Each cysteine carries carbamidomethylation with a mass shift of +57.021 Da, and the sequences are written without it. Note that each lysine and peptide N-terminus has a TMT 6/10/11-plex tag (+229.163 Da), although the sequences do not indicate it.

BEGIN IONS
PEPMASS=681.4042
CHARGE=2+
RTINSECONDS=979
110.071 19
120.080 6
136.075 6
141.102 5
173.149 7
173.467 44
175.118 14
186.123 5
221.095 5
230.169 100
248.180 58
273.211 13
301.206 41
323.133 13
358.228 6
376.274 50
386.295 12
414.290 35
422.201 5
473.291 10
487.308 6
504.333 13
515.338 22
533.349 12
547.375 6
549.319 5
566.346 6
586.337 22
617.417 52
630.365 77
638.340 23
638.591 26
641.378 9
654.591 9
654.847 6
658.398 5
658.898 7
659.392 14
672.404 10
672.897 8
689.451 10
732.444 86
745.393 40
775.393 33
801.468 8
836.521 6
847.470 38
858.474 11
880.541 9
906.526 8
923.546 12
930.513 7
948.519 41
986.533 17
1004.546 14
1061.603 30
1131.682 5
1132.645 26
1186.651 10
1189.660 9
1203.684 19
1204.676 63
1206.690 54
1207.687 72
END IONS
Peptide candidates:
#1 AITN[Deamidated]DLQK | almost certain, 99%
Modified residues: deamidation on N4; Calculated mass: 1360.7968 Da; Intensity explained: 50%; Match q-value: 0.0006; From protein: Uncharacterized protein (CTHT_0062650, G0SE67); Species: Chaetomium thermophilum; Precursor neutral mass: 1360.794 Da; Order taken from the database: none
Annotated peaks: 230.17 tag ion, 273.21 a1, 301.21 b1, 376.27 y1, 386.30 a2, 414.29 b2, 487.31 y2-NH3, 504.33 y2, 515.34 b3, 617.42 y3, 630.37 b4, 672.40 precursor-H2O 2+, 672.90 precursor-NH3 2+, 732.44 y4, 745.39 b5, 847.47 y5, 858.47 b6, 930.51 y6-H2O, 948.52 y6, 986.53 b7, 1061.60 y7

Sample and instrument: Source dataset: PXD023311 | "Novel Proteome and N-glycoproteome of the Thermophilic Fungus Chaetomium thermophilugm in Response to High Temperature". Material from Thermochaetoides thermophila was analysed. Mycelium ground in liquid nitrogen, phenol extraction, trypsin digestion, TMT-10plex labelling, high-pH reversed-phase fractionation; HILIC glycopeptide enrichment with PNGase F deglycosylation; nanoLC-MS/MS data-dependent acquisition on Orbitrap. Digestion: trypsin. Acquisition: HCD on Q Exactive Plus.